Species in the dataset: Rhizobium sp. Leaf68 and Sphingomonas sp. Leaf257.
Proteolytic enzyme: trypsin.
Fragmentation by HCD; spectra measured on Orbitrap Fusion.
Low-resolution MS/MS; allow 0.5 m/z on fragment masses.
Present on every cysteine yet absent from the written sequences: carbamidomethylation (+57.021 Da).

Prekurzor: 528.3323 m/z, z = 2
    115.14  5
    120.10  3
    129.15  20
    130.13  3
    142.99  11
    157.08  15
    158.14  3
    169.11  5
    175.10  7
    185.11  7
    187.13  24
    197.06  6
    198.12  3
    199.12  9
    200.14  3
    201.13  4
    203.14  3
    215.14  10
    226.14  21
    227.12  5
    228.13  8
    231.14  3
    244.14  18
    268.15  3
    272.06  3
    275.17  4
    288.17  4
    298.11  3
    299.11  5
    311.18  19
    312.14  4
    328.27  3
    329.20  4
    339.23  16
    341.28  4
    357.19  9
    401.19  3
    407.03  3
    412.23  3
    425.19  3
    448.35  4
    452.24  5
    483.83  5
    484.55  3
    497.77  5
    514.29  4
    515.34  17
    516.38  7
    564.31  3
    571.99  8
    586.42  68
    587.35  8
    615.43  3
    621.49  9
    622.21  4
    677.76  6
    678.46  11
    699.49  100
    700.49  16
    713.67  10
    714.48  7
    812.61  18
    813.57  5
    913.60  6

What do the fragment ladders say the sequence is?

The precursor at m/z 528.3323 with charge 2+ has a neutral mass of 1054.650 Da.

Take water plus a proton (19.018) as the start and read the y series from the C-terminus:
y1 175.10: +156.08 = R
y2 288.17: +113.07 = L/I
y3 401.19: +113.02 = L/I
y4 515.34: +114.15 = N
y5 586.42: +71.08 = A
y6 699.49: +113.07 = L/I
y7 812.61: +113.12 = L/I
y8 913.60: +100.99 = T
MH+ minus the last y ion: 142.06 = tentatively A + A

The b ladder begins at 1.007 (a proton) and is read from the N-terminus:
b2 142.99: +141.98 = tentatively A + A
b3 244.14: +101.15 = T
b4 357.19: +113.05 = L/I

Sequence with mass gaps: [141.98 Da]TLLANLLR. L = Leu or Ile.

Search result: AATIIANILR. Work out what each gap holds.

141.98 Da is AA, whose residues add up to 142.074.
Total: 1054.650 Da calculated, 1054.650 Da from the precursor.

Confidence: 0.99
Fragment annotation:
a2	115.14
b2	142.99
y1-H2O	157.08
y1	175.10
b3-H2O	226.14
b3	244.14
y2	288.17
a4	329.20
b4-H2O	339.23
b4	357.19
y3	401.19
b5-H2O	452.24
y4	515.34
y4 isotope	516.38
y5	586.42
y5 isotope	587.35
y6	699.49
y6 isotope	700.49
y7	812.61
y7 isotope	813.57
y8	913.60